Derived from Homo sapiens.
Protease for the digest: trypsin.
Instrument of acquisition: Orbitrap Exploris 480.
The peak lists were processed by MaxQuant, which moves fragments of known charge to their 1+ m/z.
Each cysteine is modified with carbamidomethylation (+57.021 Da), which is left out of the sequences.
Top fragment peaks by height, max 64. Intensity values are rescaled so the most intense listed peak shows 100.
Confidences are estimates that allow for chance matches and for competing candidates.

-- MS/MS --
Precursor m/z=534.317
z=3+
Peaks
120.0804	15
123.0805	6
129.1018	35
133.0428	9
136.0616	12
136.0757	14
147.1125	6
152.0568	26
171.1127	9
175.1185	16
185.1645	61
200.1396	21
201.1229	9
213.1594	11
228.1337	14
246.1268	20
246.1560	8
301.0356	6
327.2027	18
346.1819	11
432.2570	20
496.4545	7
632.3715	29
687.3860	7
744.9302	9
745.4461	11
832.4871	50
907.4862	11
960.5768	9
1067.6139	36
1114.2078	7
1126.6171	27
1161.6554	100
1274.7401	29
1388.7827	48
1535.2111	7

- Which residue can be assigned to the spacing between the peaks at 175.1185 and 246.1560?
  Difference 71.0375, in line with alanine (A) (residue mass 71.0371).

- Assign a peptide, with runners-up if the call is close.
  LVNLGGSKSISISVAR
Estimated confidence: confident, 99%
Competing matches: none

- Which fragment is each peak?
  1161.6554: y12+
185.1645: a2+
832.4871: y8+
1388.7827: y14+
632.3715: y6+
1274.7401: y13+
200.1396: internal-NL-CO
432.2570: y4+
327.2027: b3+
175.1185: y1+
228.1337: internal-NL
213.1594: b2+
960.5768: y9+
201.1229: internal-SI
171.1127: internal-LG
246.1560: y2+

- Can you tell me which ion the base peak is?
  m/z: 1161.6554 | Ion: y12+ | Description: the last 12 residues (GGSKSISISVAR), charge 1+

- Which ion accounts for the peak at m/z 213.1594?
  The ion b2+ accounts for m/z 213.1594: the first 2 residues (LV), charge 1+.

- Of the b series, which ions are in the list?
  b2 and b3.